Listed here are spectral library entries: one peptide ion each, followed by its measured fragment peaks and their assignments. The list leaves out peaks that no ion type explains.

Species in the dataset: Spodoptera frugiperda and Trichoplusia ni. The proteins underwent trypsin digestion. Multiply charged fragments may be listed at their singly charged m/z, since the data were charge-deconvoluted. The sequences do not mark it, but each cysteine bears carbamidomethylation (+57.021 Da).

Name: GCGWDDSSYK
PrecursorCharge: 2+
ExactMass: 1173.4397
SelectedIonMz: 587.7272
MZ: [957.396,714.295,900.374,218.060,190.064,484.240,599.266,147.113,159.092,275.081,310.176,397.210,129.102,136.076,939.381,559.214,130.086]
height: [1000,372,199,179,110,101,85,81,74,73,61,52,51,20,20,17,16]
label: ["y8","y6","y7","b2","a2","y4","y5","y1","Imm-W","b3","y2","y3","y1-H2O","Imm-Y","y8-H2O","y9++","y1-NH3"]
Assignment confidence: 99%

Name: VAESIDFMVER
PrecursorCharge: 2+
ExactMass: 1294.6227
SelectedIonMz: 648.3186
MZ: [796.366,996.487,1125.521,681.339,171.113,1196.566,909.453,143.118,534.272,175.119,199.072,387.188,1107.516,217.082,229.118,304.163,403.232,173.129,300.157,201.123,201.087,173.091,272.163,183.114]
height: [1000,775,634,482,466,426,359,289,195,164,113,101,51,51,50,45,45,44,43,43,40,31,31,25]
label: ["y6","y8","y9","y5","b2","y10","y7","a2","y4","y1","ES-H2O internal","b4","y9-H2O","ES internal","ID internal","y2","y3","SI-CO internal","b3","SI internal","AE internal","AE-CO internal","a3","SI-H2O internal"]
Assignment confidence: 99%

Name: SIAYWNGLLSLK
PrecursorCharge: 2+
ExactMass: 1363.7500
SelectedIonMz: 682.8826
MZ: [173.129,1164.643,930.542,201.124,744.463,1093.604,272.161,630.421,347.229,207.113,136.076,460.314,159.092,147.113,285.157,322.154,913.512,235.108,358.151,260.197,471.236,350.152,727.441,573.402,129.103,130.086,301.129,457.257,621.305]
height: [1000,819,764,615,478,467,357,208,202,158,154,152,120,65,52,44,38,37,35,33,32,30,18,17,14,14,13,12,11]
label: ["a2","y10","y8","b2","y7","y9","b3","y6","y3","AY-CO internal","Imm-Y","y4","Imm-W","y1","NGL internal","YW-CO internal","y8-NH3","AY internal","WNG internal","y2","WNGL internal","YW internal","y7-NH3","y5","y1-H2O","y1-NH3","WN internal","y8-NH3++","b5"]
Assignment confidence: 99%

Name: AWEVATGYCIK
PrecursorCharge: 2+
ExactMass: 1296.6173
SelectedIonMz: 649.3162
MZ: [812.398,1040.509,258.123,911.465,741.362,230.130,387.166,640.313,129.102,147.112,420.230,1022.495,159.091,583.290,381.125,486.232,130.086]
height: [1000,784,771,662,555,482,398,387,254,235,219,167,71,70,51,46,40]
label: ["y7","y9","b2","y8","y6","a2","b3","y5","y1-H2O","y1","y3","y9-H2O","Imm-W","y4","GYC internal","b4","y1-NH3"]
Assignment confidence: 99%

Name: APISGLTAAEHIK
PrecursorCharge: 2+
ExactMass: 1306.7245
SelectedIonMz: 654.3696
MZ: [1026.560,939.521,1139.648,169.097,769.420,141.102,1236.703,397.255,147.113,668.375,298.177,882.515,258.148,282.178]
height: [1000,376,359,315,298,171,165,112,78,74,51,43,41,39]
label: ["y10","y9","y11","b2","y7","a2","y12","y3","y1","y6","PIS internal","y8","ISG internal","b3"]
Assignment confidence: 99%